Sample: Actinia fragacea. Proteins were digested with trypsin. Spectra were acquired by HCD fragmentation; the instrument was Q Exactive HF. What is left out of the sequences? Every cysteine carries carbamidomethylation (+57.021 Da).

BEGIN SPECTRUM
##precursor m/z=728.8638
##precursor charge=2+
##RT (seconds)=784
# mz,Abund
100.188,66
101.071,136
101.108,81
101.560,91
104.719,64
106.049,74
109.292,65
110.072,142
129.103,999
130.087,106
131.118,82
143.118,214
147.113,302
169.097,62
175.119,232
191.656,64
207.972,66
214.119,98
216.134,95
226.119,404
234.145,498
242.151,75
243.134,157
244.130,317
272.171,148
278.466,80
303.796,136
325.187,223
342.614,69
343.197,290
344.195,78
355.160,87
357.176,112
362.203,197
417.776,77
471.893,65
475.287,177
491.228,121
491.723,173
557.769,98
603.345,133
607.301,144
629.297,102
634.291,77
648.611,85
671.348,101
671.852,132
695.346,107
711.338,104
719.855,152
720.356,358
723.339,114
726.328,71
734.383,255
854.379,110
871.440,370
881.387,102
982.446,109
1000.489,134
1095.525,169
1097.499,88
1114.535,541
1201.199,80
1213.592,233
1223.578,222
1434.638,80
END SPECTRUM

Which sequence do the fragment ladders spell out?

The precursor's neutral mass is 1455.713 Da, given m/z 728.8638 and charge 2+.

Starting from water plus a proton (19.018), the y series reads from the C-terminus:
y1 147.113: +128.095 = K
y2 234.145: +87.032 = S
y3 362.203: +128.058 = Q
y4 475.287: +113.084 = L/I
y5 603.345: +128.058 = Q
y6 734.383: +131.038 = M
y7 871.440: +137.057 = H
y8 1000.489: +129.049 = E
y9 1114.535: +114.046 = N
y10 1213.592: +99.057 = V
MH+ exceeds the last y ion by 243.13, corresponding to a gap, perhaps D + K, or R + S

b series, read from the N-terminus, beginning at a proton (1.007):
b2 244.130: +243.123 = a gap, perhaps D + K, or R + S
b3 343.197: +99.067 = V
b ion 723.339: +380.142 = an unassigned stretch
b ion 854.379: +131.040 = M
b ion 982.446: +128.067 = Q
b ion 1095.525: +113.079 = L/I
b ion 1223.578: +128.053 = Q
Delta mass, final b ion to full peptide (MH+ minus water): 215.13 = a gap, perhaps K + S

That gives <243.123>VNEHMQLQSK; these steps do not settle the rest. Each L may be isoleucine.

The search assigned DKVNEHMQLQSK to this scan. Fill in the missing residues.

The gap of 243.123 is DK, calculated 243.122.
The whole peptide comes to 1455.714 Da, against 1455.713 measured.

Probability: 99%
Matched peaks:
- y1, 147.113
- y2, 234.145
- y3, 362.203
- y4, 475.287
- y5, 603.345
- y6, 734.383
- y7, 871.440
- y8, 1000.489
- y9, 1114.535
- y9(2+), 557.769
- y10, 1213.592
- y10(2+), 607.301
- y11(2+), 671.348
- b2, 244.130
- b3, 343.197
- b6, 723.339
- b7, 854.379
- b8, 982.446
- b8(2+), 491.723
- b9, 1095.525
- b10, 1223.578
- y1-18, 129.103
- y1-17, 130.087
- y3-18, 344.195
- y9-17, 1097.499
- b2-18, 226.119
- b3-18, 325.187
- a2, 216.134
- a6, 695.346
- prec-18(2+), 719.855
- prec-17(2+), 720.356
- VN internal, 214.119
- QL internal, 242.151
- immonium Q, 101.071
- immonium K, 101.108
- immonium H, 110.072
- y11(2+) M+1, 671.852